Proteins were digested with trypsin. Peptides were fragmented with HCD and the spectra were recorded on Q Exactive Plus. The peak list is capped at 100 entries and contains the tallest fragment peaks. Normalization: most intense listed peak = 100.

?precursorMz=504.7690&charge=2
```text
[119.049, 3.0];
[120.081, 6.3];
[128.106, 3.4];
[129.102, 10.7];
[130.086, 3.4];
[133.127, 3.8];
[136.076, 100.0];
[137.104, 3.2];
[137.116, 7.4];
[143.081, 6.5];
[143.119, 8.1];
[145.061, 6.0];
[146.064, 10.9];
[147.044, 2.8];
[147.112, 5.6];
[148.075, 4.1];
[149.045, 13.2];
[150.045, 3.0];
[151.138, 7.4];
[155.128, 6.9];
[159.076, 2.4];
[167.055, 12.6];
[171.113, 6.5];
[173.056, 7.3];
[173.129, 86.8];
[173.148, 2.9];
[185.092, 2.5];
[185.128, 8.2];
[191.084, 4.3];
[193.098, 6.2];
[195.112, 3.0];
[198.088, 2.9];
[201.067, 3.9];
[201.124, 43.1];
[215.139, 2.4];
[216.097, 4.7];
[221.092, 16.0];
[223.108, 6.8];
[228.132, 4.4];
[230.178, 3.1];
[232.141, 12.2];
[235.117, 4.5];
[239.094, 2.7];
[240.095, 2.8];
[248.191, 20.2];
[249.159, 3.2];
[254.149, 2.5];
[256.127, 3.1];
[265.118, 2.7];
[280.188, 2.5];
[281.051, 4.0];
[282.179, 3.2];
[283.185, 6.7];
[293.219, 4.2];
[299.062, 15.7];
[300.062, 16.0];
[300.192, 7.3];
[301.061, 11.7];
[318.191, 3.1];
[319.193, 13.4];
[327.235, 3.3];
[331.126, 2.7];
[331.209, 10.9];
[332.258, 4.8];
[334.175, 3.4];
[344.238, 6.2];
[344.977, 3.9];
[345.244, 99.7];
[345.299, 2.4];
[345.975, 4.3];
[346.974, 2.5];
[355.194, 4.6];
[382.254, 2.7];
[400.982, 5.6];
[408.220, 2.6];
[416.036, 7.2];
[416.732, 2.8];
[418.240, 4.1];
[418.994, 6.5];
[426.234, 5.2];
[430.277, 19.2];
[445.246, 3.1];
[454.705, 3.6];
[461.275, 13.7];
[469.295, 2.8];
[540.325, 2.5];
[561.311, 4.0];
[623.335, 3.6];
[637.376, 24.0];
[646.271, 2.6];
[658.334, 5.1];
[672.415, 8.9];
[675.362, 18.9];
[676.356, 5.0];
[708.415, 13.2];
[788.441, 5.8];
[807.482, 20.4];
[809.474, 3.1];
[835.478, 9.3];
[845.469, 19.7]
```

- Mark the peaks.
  [(136.076, "imm Y"), (345.244, "y3"), (248.191, "y2"), (845.469, "y8"), (675.362, "y6"), (221.092, "b2"), (151.138, "y1"), (193.098, "a2"), (788.441, "y7"), (658.334, "y6-NH3"), (133.127, "y1-H2O"), (334.175, "b3"), (327.235, "y3-H2O"), (230.178, "y2-H2O"), (331.126, "NTD internal")]

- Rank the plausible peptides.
  YGINTDPPK[Label:2H(4)] (high)

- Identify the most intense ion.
  m/z 136.076 is imm Y: the immonium ion of tyrosine.